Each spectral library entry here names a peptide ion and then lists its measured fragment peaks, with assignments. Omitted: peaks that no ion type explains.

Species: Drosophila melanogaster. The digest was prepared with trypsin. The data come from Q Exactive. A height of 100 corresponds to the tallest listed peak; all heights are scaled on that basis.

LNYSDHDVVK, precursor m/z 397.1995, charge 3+
84.081	30	Imm-K-NH3
86.097	100	Imm-L/I
87.055	3	Imm-N
88.040	5	Imm-D
110.071	13	Imm-H
129.102	35	y1-H2O
130.086	21	y1-NH3
136.076	37	Imm-Y
147.113	25	y1
211.108	3	b2-NH3
228.134	3	b2
246.181	3	y2
253.093	9	int DH
345.249	3	y3
400.199	10	y7²⁺
455.148	3	int SDHD
460.275	5	y4
481.735	4	y8²⁺
530.239	9	y9-NH3²⁺
597.330	4	y5
799.393	10	y7
Probability: 99%

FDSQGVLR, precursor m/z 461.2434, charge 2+
72.081	11	Imm-V
84.045	3	Imm-Q-NH3
86.097	17	Imm-L/I
101.071	4	Imm-Q
120.081	100	Imm-F
175.119	12	y1
203.065	1	int DS
216.097	4	int SQ
235.107	22	a2
263.102	24	b2
271.174	2	y2-NH3
288.203	7	y2
332.124	1	b3-H2O
387.270	4	y3
444.292	32	y4
555.330	5	y5-NH3
572.352	10	y5
642.352	1	y6-NH3
659.383	35	y6
756.392	3	y7-H2O
774.412	14	y7
Probability: 99%

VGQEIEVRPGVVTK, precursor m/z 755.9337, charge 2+
129.102	57	a2
130.087	25	y1-NH3
147.113	52	y1
157.098	18	b2
186.088	26	int GQ
230.150	16	y2-H2O
248.161	69	y2
258.109	10	int QE
285.155	47	b3
315.131	22	int GQE
347.229	42	y3
353.220	6	int PGVV
414.198	50	b4
428.214	6	int GQEI
499.289	9	a5
527.287	6	b5
600.376	39	y6
613.856	6	y11²⁺
656.319	7	b6
668.891	8	y12-H2O²⁺
669.374	30	y12-NH3²⁺
677.891	29	y12²⁺
706.401	66	y13²⁺
746.929	18	parent-H2O²⁺
747.425	22	parent-NH3²⁺
855.541	53	y8
911.495	44	b8
966.573	9	y9-H2O
984.583	100	y9
1047.552	8	b10-H2O
1065.569	6	b10
1097.671	82	y10
1164.635	29	b11
1208.698	8	y11-H2O
1226.713	66	y11
1235.713	18	a12
1263.702	49	b12
1336.746	8	y12-H2O
1364.752	8	b13
1365.761	9	b13 13C
1411.781	9	y13
Probability: 99%